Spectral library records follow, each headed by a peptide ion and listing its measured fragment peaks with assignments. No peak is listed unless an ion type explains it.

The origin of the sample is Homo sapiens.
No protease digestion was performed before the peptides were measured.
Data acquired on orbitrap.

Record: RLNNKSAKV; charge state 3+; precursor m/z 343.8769
[72.080, 100] imm. V
[84.082, 62] imm. K-NH3
[86.097, 4] imm. L/I
[87.056, 13] imm. N
[112.088, 7] imm. R-NH3
[118.087, 27] y1
[159.077, 3] int. SA
[200.140, 11] int. AK
[242.199, 6] a2
[246.182, 16] y2
[270.192, 13] b2
[287.174, 5] int. KSA
[304.686, 3] b5-H2O^2
[305.180, 14] b5-NH3^2
[337.876, 3] p-H2O^3
[338.202, 27] p-NH3^3
[348.202, 15] b6-H2O^2
[356.243, 5] a3
[367.211, 4] b3-NH3
[384.238, 32] b3
[386.242, 5] y4-H2O
[404.251, 27] y4
[470.283, 12] a4
[481.251, 9] b4-NH3
[498.279, 21] b4
[609.348, 5] b5-NH3
[626.376, 18] b5
[696.382, 19] b6-NH3
[713.405, 14] b6
[756.453, 13] a7
[784.443, 30] b7
[895.515, 18] b8-NH3
[912.539, 41] b8
Certainty: 99%

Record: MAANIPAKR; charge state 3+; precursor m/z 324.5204
[70.066, 37] imm. P
[84.082, 9] imm. K-NH3
[86.097, 34] imm. L/I
[104.053, 52] imm. M
[175.090, 16] a2
[175.119, 18] y1
[203.085, 3] b2
[236.154, 8] y4^2
[257.125, 22] int. AAN
[374.252, 8] y3
[385.237, 5] y7^2
[420.757, 5] y8^2
[454.280, 5] y4-NH3
[471.305, 100] y4
[584.391, 10] y5
[698.433, 13] y6
Certainty: 99%

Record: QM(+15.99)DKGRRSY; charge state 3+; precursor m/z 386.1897
[84.044, 17] imm. Q-NH3
[84.082, 56] imm. K-NH3
[88.040, 3] imm. D
[101.072, 7] a1
[136.076, 34] imm. Y
[182.081, 2] y1
[259.075, 4] b2-NH3
[319.673, 13] y5^2
[373.116, 8] b3-H2O
[380.516, 19] p-NH3^3
[432.229, 3] y7-H2O^2
[766.433, 100] y6
[864.437, 16] y7-NH3
[881.462, 46] y7
[964.503, 37] y8-CH4SO
Certainty: 99%

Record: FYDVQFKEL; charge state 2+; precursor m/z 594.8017
[84.045, 5] imm. E-H2O
[84.082, 9] imm. K-NH3
[86.097, 31] imm. L/I
[101.072, 7] imm. Q
[102.056, 4] imm. E
[120.081, 100] imm. F
[132.102, 9] y1
[136.076, 58] imm. Y
[187.108, 8] int. DV-CO
[215.103, 6] int. DV
[228.135, 5] int. VQ
[243.135, 11] y2-H2O
[276.137, 7] int. QF
[276.171, 23] int. FK
[279.098, 4] int. YD
[283.145, 77] a2
[311.139, 14] b2
[343.162, 17] int. DVQ
[387.204, 4] int. FKE-H2O
[389.241, 19] y3
[405.214, 6] int. FKE
[426.166, 27] b3
[490.232, 9] int. DVQF
[533.272, 3] int. QFKE
[536.308, 12] y4
[646.356, 9] y5-H2O
[653.294, 4] b5
[664.367, 8] y5
[763.434, 6] y6
[860.452, 2] y7-H2O
[878.462, 22] y7
[1041.526, 5] y8
Certainty: 99%

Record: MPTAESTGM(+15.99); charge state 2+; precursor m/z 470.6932
[74.061, 8] imm. T
[84.045, 4] imm. E-H2O
[102.056, 7] imm. E
[104.053, 42] imm. M
[159.077, 46] y2-CH4SO
[166.054, 100] y1
[201.105, 6] a2
[205.065, 4] y2-H2O
[223.075, 57] y2
[229.101, 5] b2
[252.134, 6] int. PTA-H2O
[270.145, 7] int. PTA
[324.123, 8] y3
[330.149, 8] b3
[383.175, 3] b4-H2O
[399.188, 27] int. PTAE
[401.187, 7] b4
[411.156, 2] y4
[486.219, 3] int. PTAES
[502.232, 4] a5
[512.219, 2] b5-H2O
[530.229, 14] b5
[547.235, 5] y6-CH4SO
[599.246, 4] b6-H2O
[617.259, 2] b6
[648.284, 6] y7-CH4SO
[745.333, 39] y8-CH4SO
[757.318, 3] b8-H2O
[775.326, 3] b8
Certainty: 99%